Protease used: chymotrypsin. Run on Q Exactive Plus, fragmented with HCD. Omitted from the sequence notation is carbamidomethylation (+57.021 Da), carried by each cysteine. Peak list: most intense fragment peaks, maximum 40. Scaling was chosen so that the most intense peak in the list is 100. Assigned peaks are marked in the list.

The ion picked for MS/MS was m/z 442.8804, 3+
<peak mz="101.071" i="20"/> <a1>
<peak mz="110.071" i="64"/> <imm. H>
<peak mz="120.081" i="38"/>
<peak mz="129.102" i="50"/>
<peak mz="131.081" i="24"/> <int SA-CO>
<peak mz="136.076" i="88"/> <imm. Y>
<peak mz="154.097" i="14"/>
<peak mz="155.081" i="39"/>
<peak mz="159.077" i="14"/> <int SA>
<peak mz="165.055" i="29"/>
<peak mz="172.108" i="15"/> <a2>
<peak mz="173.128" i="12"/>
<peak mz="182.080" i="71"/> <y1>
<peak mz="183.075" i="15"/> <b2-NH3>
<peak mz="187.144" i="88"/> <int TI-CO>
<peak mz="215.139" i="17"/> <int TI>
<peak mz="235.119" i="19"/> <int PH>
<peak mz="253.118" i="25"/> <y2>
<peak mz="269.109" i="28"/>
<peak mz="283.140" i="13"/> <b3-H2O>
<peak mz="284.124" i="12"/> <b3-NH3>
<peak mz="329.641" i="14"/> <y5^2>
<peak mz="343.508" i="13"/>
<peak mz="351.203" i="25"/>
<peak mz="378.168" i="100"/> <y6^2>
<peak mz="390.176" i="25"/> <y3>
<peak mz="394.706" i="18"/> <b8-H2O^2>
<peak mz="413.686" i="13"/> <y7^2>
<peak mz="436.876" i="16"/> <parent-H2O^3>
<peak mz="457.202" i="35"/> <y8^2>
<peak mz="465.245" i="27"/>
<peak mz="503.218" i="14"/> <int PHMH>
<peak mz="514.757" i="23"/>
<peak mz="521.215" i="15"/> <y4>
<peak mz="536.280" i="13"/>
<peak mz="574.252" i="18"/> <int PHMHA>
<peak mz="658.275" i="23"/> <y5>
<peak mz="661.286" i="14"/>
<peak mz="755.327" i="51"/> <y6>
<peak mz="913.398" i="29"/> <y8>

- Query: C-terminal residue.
  Y, that is, tyrosine.

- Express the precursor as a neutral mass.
  With 1.00728 as the proton mass, (m/z − 1.00728) × 3 = 1325.619 Da.

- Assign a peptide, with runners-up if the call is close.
  QATISAPHMHAY
Confidence: firm, 99%

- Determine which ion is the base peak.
  The annotation at m/z 378.168 is y6^2, which stands for the last 6 residues (PHMHAY), charge 2+.